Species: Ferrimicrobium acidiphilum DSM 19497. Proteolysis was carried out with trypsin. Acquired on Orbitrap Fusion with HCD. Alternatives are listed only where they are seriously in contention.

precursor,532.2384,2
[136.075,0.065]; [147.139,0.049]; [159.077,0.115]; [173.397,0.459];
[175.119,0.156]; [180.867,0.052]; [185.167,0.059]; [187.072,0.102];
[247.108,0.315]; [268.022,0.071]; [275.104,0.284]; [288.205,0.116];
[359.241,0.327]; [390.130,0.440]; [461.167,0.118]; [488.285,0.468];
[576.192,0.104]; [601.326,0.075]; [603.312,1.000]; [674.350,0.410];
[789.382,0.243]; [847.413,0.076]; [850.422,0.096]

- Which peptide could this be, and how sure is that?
  (-17.03)-QYDADEALR
Conf.: firm, 99%

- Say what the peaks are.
  y_5	603.31
y_4	488.29
b_3	390.13
y_6	674.35
y_3	359.24
a_2	247.11
b_2	275.10
y_7	789.38
y_1	175.12
b_4	461.17
y_2	288.21
internal-DA-CO	159.08
b_5	576.19
internal-DA	187.07
Y immonium	136.08

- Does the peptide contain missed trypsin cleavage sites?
  No, none.

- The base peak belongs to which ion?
  The ion at m/z 603.312 is y_5, corresponding to the last 5 residues (DEALR), charge 1+.

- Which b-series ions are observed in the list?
  b2, b3, b4 and b5.